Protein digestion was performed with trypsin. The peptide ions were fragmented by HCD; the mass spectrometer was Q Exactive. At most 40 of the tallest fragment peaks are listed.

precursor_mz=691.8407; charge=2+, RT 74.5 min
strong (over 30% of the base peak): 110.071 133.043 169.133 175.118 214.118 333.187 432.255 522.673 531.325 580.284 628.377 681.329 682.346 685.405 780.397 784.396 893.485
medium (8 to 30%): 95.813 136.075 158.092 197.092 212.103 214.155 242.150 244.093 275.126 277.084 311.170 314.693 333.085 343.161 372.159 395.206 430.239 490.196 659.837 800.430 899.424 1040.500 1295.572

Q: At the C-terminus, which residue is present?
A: R, that is, arginine.

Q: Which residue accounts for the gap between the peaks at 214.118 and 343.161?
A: Subtraction gives 129.043, which matches the residue mass of glutamate (E) (129.043).

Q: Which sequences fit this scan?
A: VNEM(ox)IVTGQYGR
Assignment confidence: firm

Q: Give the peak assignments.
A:
m/z 780.397: y7
m/z 681.329: y6
m/z 893.485: y8
m/z 580.284: y5
m/z 175.118: y1
m/z 214.118: b2
m/z 136.075: imm(Y)
m/z 490.196: b4
m/z 343.161: b3
m/z 395.206: y3
m/z 158.092: y1-NH3
m/z 197.092: b2-NH3
m/z 659.837: precursor-CH4SO^2

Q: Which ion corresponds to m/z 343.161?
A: The ion at m/z 343.161 is b3, corresponding to the first 3 residues (VNE), charge 1+.

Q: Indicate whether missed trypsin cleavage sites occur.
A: No missed cleavages.